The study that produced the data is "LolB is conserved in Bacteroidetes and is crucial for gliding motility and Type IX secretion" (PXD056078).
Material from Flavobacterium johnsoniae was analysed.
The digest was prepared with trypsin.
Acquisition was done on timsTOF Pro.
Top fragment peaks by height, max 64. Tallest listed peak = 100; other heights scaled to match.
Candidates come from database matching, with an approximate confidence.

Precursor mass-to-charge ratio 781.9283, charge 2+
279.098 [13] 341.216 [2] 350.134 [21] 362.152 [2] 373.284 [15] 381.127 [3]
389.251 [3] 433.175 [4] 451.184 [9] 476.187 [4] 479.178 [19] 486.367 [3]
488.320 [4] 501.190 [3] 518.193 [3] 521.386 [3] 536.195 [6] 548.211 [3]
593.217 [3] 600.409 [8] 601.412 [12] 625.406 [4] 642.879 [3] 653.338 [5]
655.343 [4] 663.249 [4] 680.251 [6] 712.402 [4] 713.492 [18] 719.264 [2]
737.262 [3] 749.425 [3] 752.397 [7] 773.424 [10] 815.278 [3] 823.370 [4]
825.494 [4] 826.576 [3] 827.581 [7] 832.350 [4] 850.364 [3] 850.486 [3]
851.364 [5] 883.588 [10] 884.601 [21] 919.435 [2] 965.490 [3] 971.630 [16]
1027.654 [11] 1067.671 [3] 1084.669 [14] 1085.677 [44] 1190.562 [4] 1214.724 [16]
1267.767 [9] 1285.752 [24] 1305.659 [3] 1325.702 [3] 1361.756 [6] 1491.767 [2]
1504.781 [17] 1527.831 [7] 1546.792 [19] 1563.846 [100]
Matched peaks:
373.28 y3
486.37 y4
600.41 y5
713.49 y6
826.58 y7
883.59 y8
1027.65 y10
1084.67 y11
642.88 y13++
279.10 b2
350.13 b3
479.18 b4
536.20 b5
593.22 b6
680.25 b7
737.26 b8
850.36 b9
1190.56 b12
518.19 b5-H2O
719.26 b8-H2O
832.35 b9-H2O
451.18 a4
773.42 parent-NH3++
341.22 int. IIN
Likeliest peptide: YDAEGGSGIINIILK
Probability correct: 99%
Competing matches: none
Chemical formula: C70H115N17O23 | Mass error: +4.4 ppm | Intensity explained: 33% | Cleavages seen: 11 of 14 | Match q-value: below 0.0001 | Measured neutral mass: 1561.842 Da | Order not shown by the fragments: Y1-D2, I13-K15